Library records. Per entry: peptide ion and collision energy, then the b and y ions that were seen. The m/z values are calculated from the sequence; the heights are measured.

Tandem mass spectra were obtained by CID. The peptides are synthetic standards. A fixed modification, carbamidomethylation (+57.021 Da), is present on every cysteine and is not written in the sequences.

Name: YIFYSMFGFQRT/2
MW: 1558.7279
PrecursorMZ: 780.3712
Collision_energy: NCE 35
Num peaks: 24
276.167 5 y2
277.155 6 b2
404.225 9 y3
424.223 10 b3
487.232 1 y8++
551.294 13 y4
587.286 5 b4
608.315 36 y5
642.298 22 y10++
674.318 8 b5
698.840 7 y11++
720.842 100 b11++
755.383 29 y6
805.359 6 b6
886.424 13 y7
952.427 15 b7
973.456 34 y8
1009.449 6 b8
1136.519 19 y9
1156.517 7 b9
1283.588 26 y10
1284.576 23 b10
1396.672 1 y11
1440.677 1 b11

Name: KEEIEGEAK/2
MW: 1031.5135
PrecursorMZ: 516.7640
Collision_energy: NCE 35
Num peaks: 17
218.150 34 y2
258.145 9 b2
267.132 4 y5++
347.193 4 y3
387.187 6 b3
388.195 3 y7++
404.214 25 y4
452.717 13 y8++
500.271 23 b4
533.257 11 y5
629.314 13 b5
646.341 23 y6
686.336 5 b6
775.383 59 y7
815.378 62 b7
886.415 28 b8
904.426 100 y8

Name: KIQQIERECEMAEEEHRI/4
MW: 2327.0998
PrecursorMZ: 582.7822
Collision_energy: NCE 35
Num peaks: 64
213.135 7 y3++
228.454 1 y5+++
242.186 4 b2
271.468 1 y6+++
277.656 6 y4++
288.203 11 y2
295.147 1 y7+++
306.197 1 b5++
342.177 7 y5++
342.529 7 b8+++
370.245 4 b3
395.873 1 b9+++
406.698 6 y6++
425.262 45 y3
435.185 1 y10+++
438.887 4 b10+++
442.217 12 y7++
448.769 3 b7++
478.199 1 y11+++
482.567 3 b11+++
498.303 3 b4
506.246 4 b12+++
507.737 8 y8++
513.291 4 b8++
530.233 12 y12+++
549.261 2 b13+++
554.305 100 y4
572.259 6 y9++
592.275 2 b14+++
593.306 10 b9++
610.942 8 y14+++
611.388 8 b5
635.289 3 b15+++
653.628 11 y15+++
657.827 77 b10++
680.975 11 b16+++
683.347 40 y5
696.314 49 y16+++
716.795 7 y11++
723.347 66 b11++
733.009 72 b17+++
734.009 69 y17+++
758.866 85 b12++
812.390 25 y6
823.387 53 b13++
859.367 5 y13++
883.427 16 y7
887.909 29 b14++
896.531 1 b7
915.909 11 y14++
952.430 12 b15++
979.938 13 y15++
1014.467 3 y8
1020.959 1 b16++
1025.574 1 b8
1043.968 1 y16++
1100.510 1 y17++
1143.510 1 y9
1185.604 1 b9
1303.541 1 y10
1314.647 1 b10
1445.688 1 b11
1516.725 1 b12
1645.767 1 b13

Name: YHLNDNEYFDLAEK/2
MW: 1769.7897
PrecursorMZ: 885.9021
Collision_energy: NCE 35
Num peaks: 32
276.155 2 y2
301.130 44 b2
347.193 8 y3
414.214 30 b3
443.221 1 y7++
443.688 1 b7++
460.277 24 y4
525.220 1 b8++
528.257 6 b4
575.304 12 y5
598.754 1 b9++
622.278 1 y10++
643.283 22 b5
679.299 1 y11++
712.810 2 b11++
722.372 17 y6
735.841 2 y12++
748.328 2 b12++
757.326 6 b6
812.849 3 b13++
1014.478 10 y8
1049.432 11 b8
1128.521 33 y9
1196.501 10 b9
1243.548 22 y10
1311.528 26 b10
1357.591 66 y11
1424.612 13 b11
1470.675 100 y12
1495.649 14 b12
1607.734 2 y13
1624.691 11 b13

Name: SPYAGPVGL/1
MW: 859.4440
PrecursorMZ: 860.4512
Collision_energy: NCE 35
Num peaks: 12
288.192 1 y3
348.155 5 b3
385.245 42 y4
419.193 9 b4
442.266 64 y5
476.214 22 b5
513.303 44 y6
573.267 5 b6
672.335 100 b7
676.366 33 y7
729.357 27 b8
773.419 7 y8

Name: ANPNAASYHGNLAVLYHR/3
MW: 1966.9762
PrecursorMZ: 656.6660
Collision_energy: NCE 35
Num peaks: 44
186.087 1 b2
238.124 1 y3++
283.140 1 b3
294.666 1 y4++
312.178 1 y2
344.200 1 y5++
379.719 1 y6++
397.183 1 b4
436.261 1 y7++
468.220 2 b5
475.241 4 y3
492.220 1 b10++
493.283 1 y8++
521.793 1 y9++
539.257 2 b6
549.242 2 b11++
588.325 5 y4
605.784 2 b12++
626.289 2 b7
641.302 3 b13++
671.854 3 y11++
687.394 5 y5
690.836 2 b14++
715.370 10 y12++
747.378 3 b15++
758.431 3 y6
786.408 11 y14++
789.353 1 b8
828.910 1 b16++
871.515 1 y7
891.955 100 y16++
897.440 2 b17++
926.411 1 b9
948.977 1 y17++
983.433 1 b10
985.558 1 y8
1042.579 1 y9
1097.476 1 b11
1179.638 1 y10
1210.560 1 b12
1281.597 1 b13
1342.702 1 y11
1380.666 1 b14
1493.750 1 b15